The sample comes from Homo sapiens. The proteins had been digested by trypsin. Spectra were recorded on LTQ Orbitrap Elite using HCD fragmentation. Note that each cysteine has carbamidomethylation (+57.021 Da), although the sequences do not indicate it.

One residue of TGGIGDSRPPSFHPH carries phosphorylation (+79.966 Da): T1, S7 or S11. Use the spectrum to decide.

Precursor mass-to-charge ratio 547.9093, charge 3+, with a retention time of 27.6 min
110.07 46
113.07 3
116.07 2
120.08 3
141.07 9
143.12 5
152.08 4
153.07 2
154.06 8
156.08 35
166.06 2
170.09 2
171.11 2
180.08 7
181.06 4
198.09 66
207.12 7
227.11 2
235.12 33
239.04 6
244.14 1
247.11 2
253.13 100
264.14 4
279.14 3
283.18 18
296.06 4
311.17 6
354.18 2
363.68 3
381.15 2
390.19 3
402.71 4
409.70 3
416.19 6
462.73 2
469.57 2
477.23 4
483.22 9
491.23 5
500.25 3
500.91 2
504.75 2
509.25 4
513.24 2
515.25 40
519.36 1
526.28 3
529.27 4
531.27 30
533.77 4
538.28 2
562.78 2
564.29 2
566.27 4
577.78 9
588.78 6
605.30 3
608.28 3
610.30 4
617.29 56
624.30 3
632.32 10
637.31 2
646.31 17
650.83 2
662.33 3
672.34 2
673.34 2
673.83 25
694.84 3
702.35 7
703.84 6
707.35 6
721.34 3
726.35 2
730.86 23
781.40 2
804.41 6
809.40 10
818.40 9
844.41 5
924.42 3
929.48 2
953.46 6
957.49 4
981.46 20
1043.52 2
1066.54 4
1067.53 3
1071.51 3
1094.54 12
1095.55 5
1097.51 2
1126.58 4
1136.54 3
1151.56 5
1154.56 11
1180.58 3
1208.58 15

Localized to T1: T[Phospho]GGIGDSRPPSFHPH. Supporting ion data: y(9)^2 at 531.27, y(11)^2 at 617.29 and y(12)^2 at 673.83. Fit: T1, not S7. The site that agrees with y(9)^2 at 531.27, y(11)^2 at 617.29 and y(12)^2 at 673.83 is T1 and not S11.

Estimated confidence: firm, 99%
Fragment annotation:
ion	m/z
y(2)	253.13
b(3)-H3PO4	198.09
y(11)^2	617.29
Imm-H	110.07
precursor-H3PO4^3	515.25
y(1)	156.08
y(2)-H2O	235.12
y(9)^2	531.27
y(12)^2	673.83
y(14)^2	730.86
b(13)-H3PO4^2	646.31
b(12)-H3PO4	1154.56
y(7)	818.40
b(12)-H3PO4^2	577.78
b(6)-H3PO4	483.22
b(2)-H3PO4	141.07
y(13)^2	702.35
b(2)	239.04
b(4)-H3PO4	311.17
y(10)^2	588.78
internal-GDSR	416.19
internal-GI-CO	143.12
b(3)	296.06
internal-PPSFH	566.27
y(11)-H2O^2	608.28
y(6)	721.34
Imm-F	120.08
y(7)^2	409.70
b(14)-H3PO4^2	694.84
b(8)-H3PO4^2	363.68
y(3)	390.19
b(8)-H3PO4	726.35
internal-GI	171.11
y(9)-H2O	1043.52
internal-SR	244.14